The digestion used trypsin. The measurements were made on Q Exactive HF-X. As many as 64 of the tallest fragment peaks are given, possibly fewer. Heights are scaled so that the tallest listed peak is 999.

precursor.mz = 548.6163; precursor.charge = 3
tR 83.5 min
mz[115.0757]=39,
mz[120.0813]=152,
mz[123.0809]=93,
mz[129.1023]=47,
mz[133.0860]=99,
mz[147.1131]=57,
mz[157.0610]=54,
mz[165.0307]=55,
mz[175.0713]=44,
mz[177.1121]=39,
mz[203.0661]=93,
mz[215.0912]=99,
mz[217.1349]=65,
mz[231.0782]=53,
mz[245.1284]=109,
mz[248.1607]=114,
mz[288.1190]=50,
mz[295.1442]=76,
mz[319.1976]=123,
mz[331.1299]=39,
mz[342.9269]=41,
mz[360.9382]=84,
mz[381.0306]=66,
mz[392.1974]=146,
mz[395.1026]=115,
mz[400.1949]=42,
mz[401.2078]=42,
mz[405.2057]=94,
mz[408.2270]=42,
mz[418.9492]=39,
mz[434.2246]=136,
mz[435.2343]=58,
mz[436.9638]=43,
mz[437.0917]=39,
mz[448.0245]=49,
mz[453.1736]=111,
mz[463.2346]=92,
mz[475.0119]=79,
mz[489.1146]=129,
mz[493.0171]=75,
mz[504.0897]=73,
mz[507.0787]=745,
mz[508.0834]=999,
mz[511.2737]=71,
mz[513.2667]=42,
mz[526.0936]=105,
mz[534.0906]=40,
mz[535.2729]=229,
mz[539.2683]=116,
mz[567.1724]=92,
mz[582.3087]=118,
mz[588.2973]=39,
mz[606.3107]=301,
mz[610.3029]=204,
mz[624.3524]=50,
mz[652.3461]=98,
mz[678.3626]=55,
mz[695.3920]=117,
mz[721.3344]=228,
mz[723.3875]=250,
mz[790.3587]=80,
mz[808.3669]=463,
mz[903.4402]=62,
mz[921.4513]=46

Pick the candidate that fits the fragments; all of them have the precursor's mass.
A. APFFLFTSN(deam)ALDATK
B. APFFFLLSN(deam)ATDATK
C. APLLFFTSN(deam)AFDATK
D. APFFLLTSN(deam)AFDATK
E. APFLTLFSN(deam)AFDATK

The answer is B. Ion types: b and y; matched: 7 for A, 12 for B, 4 for C, 5 for D and 4 for E.

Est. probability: 0.99
What each peak is:
- imm F, 120.0813
- y_1-H2O, 129.1023
- y_1, 147.1131
- y_2, 248.1607
- int(N(deam)AT), 288.1190
- y_6-NH3 2+, 295.1442
- y_3, 319.1976
- int(PFF), 392.1974
- int(FFL), 408.2270
- y_4, 434.2246
- b_4, 463.2346
- y_5, 535.2729
- int(PFFF), 539.2683
- a_5, 582.3087
- y_6-H2O, 588.2973
- y_6, 606.3107
- b_5, 610.3029
- int(PFFFL), 652.3461
- a_6, 695.3920
- y_7, 721.3344
- b_6, 723.3875
- y_8-H2O, 790.3587
- y_8, 808.3669
- y_9-H2O, 903.4402
- y_9, 921.4513